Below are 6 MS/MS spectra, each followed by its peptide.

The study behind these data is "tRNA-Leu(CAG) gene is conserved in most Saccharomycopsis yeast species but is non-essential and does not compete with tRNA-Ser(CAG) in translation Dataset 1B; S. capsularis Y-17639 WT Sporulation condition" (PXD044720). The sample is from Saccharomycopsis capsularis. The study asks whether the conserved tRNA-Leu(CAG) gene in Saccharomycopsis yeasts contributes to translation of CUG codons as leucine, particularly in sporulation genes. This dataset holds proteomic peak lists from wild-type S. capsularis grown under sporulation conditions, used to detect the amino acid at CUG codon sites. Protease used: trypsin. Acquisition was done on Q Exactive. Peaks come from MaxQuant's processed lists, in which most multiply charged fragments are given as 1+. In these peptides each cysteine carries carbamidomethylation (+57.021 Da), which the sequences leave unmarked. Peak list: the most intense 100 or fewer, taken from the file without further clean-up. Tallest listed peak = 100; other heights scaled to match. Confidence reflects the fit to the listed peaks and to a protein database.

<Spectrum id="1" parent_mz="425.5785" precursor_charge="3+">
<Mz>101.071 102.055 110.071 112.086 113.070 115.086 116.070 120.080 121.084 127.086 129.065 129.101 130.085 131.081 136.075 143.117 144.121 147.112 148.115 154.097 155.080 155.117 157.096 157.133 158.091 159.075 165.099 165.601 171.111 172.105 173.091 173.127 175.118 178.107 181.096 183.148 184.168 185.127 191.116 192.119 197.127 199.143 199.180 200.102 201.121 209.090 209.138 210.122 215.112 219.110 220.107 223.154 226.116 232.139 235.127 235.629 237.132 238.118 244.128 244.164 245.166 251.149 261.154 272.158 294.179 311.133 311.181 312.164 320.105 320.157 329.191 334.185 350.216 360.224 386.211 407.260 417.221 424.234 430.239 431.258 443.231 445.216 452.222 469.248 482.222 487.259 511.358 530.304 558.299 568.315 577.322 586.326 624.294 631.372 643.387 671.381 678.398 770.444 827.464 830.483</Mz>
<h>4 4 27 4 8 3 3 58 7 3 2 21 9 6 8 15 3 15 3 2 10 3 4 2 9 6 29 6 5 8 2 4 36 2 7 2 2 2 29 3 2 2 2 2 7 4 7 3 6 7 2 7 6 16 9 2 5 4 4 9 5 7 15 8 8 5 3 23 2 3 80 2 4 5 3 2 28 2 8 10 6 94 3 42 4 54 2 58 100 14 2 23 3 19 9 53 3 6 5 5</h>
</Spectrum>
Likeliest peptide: EPVHILVGTPGR
How sure: 0.99
Molecular formula: C57H95N17O16
Interpreted peaks: y1 (175.118); y2 (232.139); y3 (329.191); y3(2+) (165.099); y4 (430.239); y5 (487.259); y6 (586.326); y1-NH3 (158.091); y2-NH3 (215.112); y3-H2O (311.181); y3-NH3 (312.164); y5-H2O (469.248); y5-H2O(2+) (235.127); y6-H2O (568.315); b2-H2O (209.090); b4-H2O (445.216); b5-H2O (558.299); b6-H2O (671.381); b7-H2O (770.444); b8-H2O (827.464); a1 (102.055); int PG-CO (127.086); int VG-CO (129.101); int GT-CO (131.081); int PG (155.080); int VG (157.096); int GT (159.075); int PV (197.127); int VH-CO (209.138); int HI-CO (223.154); int VH (237.132); int HI (251.149); int PVH (334.185); int VHI (350.216); immonium H (110.071); immonium R-NH3 (112.086); y3(2+) 13C (165.601); y5-H2O(2+) 13C (235.629)

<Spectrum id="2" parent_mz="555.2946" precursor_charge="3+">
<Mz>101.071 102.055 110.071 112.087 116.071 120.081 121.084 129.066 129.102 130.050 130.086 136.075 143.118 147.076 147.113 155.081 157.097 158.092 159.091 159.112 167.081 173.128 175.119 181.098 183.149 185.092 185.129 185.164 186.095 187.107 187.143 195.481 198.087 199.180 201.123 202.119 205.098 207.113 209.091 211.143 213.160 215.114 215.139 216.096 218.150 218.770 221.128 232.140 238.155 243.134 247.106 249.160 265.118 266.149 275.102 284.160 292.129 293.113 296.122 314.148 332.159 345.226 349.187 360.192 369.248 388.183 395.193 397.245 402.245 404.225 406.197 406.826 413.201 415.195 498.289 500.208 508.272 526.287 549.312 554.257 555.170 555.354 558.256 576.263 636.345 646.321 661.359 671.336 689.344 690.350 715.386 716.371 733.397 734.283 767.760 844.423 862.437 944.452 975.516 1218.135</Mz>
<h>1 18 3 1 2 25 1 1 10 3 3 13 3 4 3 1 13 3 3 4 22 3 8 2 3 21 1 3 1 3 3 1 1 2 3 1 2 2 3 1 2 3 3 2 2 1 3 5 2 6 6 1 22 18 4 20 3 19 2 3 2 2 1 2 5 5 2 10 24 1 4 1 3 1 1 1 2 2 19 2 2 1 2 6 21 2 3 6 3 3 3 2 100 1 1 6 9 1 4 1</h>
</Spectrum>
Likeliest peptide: EYIPSVIEPSFGLGR
How sure: 0.99
Molecular formula: C77H118N18O23
Interpreted peaks: y1 (175.119); y2 (232.140); y3 (345.226); y4 (402.245); y5 (549.312); y6 (636.345); y7 (733.397); y8 (862.437); y9 (975.516); b2 (293.113); b3 (406.197); b6 (689.344); y1-NH3 (158.092); y2-NH3 (215.114); y7-H2O (715.386); y7-NH3 (716.371); y8-H2O (844.423); b2-H2O (275.102); b3-H2O (388.183); b6-H2O (671.336); a1 (102.055); a2 (265.118); int PS-CO (157.097); int SV-CO (159.112); int PS-H2O (167.081); int IP-CO (183.149); int PS (185.092); int VI-CO (185.164); int SV (187.107); int FG (205.098); int IP (211.143); int VI (213.160); int IE-CO (215.139); int IE (243.134); int PSV-H2O (266.149); int PSV (284.160); int SFG (292.129); int PSF-H2O (314.148); int PSF (332.159); int IPSV (397.245); int PSVIE (526.287); immonium R-NH3 (112.087); immonium F (120.081); immonium Y (136.075); immonium F 13C (121.084); int PS 13C (186.095)

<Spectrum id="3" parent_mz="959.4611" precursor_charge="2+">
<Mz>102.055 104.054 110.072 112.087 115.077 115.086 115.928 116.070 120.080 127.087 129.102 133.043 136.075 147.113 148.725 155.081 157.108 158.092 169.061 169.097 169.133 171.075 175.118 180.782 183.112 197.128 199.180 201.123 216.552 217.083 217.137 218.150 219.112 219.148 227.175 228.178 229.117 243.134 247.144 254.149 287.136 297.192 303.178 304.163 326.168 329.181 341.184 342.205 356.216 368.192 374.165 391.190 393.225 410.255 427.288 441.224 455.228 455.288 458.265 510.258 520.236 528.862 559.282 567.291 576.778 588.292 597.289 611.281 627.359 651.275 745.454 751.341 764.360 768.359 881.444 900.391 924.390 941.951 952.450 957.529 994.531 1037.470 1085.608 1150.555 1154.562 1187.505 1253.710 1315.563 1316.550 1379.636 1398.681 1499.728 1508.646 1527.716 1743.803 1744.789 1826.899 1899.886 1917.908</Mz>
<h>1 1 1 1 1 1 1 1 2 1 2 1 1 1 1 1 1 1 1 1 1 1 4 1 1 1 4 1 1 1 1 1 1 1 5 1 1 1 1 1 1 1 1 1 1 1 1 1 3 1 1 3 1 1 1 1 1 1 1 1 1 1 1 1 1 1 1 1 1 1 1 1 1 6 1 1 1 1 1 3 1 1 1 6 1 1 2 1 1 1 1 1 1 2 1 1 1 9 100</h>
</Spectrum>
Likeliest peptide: GPVRENDILCLMESER
How sure: 0.90
Molecular formula: C78H132N24O28S2
Interpreted peaks: y1 (175.118); y2 (304.163); y3 (391.190); y4 (520.236); y5 (651.275); y6 (764.360); y7 (924.390); y8 (1037.470); y9 (1150.555); y11 (1379.636); y12 (1508.646); b2 (155.081); b3 (254.149); b4 (410.255); b7 (768.359); b8 (881.444); b8(2+) (441.224); b9 (994.531); b10 (1154.562); b12 (1398.681); b13 (1527.716); b15 (1743.803); y1-H2O (157.108); y1-NH3 (158.092); y2-NH3 (287.136); y3-NH3 (374.165); b4-NH3 (393.225); b7-NH3 (751.341); a2 (127.087); a13 (1499.728); parent (1917.908); immonium E (102.055); immonium M (104.054); immonium R-NH3 (112.087); immonium C(cam) (133.043)

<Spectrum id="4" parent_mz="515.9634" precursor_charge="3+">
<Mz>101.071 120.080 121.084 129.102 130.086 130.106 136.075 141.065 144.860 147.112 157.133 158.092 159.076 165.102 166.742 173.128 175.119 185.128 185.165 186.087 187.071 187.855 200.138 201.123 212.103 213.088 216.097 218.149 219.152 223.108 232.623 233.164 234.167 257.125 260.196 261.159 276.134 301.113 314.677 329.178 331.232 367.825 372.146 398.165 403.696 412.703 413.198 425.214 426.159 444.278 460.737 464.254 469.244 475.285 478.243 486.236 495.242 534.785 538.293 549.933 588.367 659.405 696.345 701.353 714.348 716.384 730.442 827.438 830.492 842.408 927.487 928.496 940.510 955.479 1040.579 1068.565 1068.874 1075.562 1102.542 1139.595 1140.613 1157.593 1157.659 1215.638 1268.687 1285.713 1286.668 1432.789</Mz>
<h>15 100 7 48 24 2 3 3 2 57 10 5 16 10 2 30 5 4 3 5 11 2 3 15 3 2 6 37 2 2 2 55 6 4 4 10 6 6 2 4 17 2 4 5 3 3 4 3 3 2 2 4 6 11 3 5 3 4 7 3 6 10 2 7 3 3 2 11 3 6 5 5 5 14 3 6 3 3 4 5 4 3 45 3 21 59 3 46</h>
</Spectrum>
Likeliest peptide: IFQGNRPTTSILAK
How sure: 0.99
Molecular formula: C69H116N20O20
Interpreted peaks: y1 (147.112); y2 (218.149); y3 (331.232); y8 (830.492); y11 (1157.659); y12 (1285.713); y13 (1432.789); b2 (261.159); b6 (716.384); b10 (1102.542); b11 (1215.638); y1-H2O (129.102); y1-NH3 (130.086); y2-H2O (200.138); y2-NH3 (201.123); y12-NH3 (1268.687); a2 (233.164); int LA-CO (157.133); int QG-CO (158.092); int LA (185.128); int QG (186.087); int FQ (276.134); immonium Q (101.071); immonium F (120.080); immonium F 13C (121.084); y1-H2O 13C (130.106); y2 13C (219.152); a2 13C (234.167)

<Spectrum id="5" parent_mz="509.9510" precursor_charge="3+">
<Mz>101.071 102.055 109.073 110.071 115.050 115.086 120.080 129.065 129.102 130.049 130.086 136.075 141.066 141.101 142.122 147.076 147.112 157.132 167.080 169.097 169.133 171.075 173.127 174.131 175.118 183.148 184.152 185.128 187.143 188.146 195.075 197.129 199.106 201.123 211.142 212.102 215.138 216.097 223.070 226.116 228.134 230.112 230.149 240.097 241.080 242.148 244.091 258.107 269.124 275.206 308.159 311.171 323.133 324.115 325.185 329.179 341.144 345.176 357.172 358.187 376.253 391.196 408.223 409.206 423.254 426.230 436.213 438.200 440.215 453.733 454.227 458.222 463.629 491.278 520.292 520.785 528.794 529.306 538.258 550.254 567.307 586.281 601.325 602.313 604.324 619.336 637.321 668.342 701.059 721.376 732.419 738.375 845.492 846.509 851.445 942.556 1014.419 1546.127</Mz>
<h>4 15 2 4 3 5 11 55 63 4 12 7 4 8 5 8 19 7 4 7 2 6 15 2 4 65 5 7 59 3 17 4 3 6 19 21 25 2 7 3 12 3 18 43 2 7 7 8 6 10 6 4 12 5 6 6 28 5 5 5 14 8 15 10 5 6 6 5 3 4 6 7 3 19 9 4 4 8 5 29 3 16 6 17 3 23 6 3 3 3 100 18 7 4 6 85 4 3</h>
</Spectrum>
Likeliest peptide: EQTLNPIIQDTKK
How sure: 0.99
Molecular formula: C66H114N18O23
Interpreted peaks: y1 (147.112); y2 (275.206); y3 (376.253); y4 (491.278); y5 (619.336); y6 (732.419); y7(2+) (423.254); y8 (942.556); b2 (258.107); b5 (586.281); y1-H2O (129.102); y1-NH3 (130.086); y5-H2O (601.325); y5-NH3 (602.313); y9-NH3(2+) (520.292); b2-H2O (240.097); b2-NH3 (241.080); b3-H2O (341.144); b4-H2O (454.227); a1 (102.055); a2 (230.112); int TLN-H2O (311.171); int LNP (325.185); int TLN (329.179); int DTK (345.176); int IQD (357.172); int TLNP (426.230); int IQDT (458.222); int PIIQD (567.307); immonium Q (101.071)

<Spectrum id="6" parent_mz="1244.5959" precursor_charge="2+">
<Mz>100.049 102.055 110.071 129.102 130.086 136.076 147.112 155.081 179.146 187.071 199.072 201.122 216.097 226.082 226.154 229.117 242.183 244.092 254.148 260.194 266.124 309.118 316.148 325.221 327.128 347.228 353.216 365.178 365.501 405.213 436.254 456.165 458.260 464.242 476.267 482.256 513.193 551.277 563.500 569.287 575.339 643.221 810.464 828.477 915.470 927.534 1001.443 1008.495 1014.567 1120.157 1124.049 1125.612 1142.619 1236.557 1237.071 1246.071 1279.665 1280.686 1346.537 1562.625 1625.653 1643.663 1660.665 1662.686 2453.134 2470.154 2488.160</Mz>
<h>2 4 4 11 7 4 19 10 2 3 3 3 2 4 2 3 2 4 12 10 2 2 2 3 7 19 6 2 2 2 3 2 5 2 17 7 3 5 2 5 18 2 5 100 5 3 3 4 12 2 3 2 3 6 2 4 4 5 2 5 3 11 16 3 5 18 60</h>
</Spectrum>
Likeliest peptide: ENTEGEYSGLEHQSVPGVVESLK
How sure: 0.90
Molecular formula: C106H166N28O41
Interpreted peaks: y1 (147.112); y2 (260.194); y3 (347.228); y4 (476.267); y5 (575.339); y8 (828.477); y9 (927.534); y10 (1014.567); y11 (1142.619); y12 (1279.665); b2 (244.092); b12 (1346.537); b15 (1660.665); y1-H2O (129.102); y1-NH3 (130.086); y2-H2O (242.183); y4-H2O (458.260); y8-H2O (810.464); y11-NH3 (1125.612); b2-H2O (226.082); b3-H2O (327.128); b4-H2O (456.165); b5-H2O (513.193); b6-NH3 (643.221); b15-NH3 (1643.663); a1 (102.055); a2 (216.097); parent (2488.160); int PG (155.081); int EG (187.071); int SL (201.122); int VE (229.117); int VPG (254.148); int HQ (266.124); int VES (316.148); int VPGV (353.216); int PGVVE (482.256); int PGVVES (569.287); immonium H (110.071); immonium Y (136.076)